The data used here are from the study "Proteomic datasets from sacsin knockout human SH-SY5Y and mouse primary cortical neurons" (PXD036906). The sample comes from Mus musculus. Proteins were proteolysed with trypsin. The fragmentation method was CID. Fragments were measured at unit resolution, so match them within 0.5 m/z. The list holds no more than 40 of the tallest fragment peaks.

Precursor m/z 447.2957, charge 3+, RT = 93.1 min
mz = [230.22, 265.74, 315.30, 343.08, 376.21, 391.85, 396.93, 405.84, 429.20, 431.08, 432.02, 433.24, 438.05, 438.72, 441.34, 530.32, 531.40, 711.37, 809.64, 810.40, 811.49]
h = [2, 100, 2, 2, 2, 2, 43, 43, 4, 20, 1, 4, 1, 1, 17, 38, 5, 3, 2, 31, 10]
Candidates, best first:
  (tmt)-LGIPTVPGK(tmt) | 0.98
Formula: C57[13C]8H112N12[15N]2O15
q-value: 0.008
Residues whose order the peaks leave open: L1-T5
Fragment matches: {"y3++": 265.74, "y1": 376.21, "b6-H2O++": 396.93, "b6++": 405.84, "y2": 433.24, "prec-H2O+++": 441.34, "y3": 530.32, "y3 13C": 531.40, "b5": 711.37, "b6": 810.40, "b6 13C": 811.49}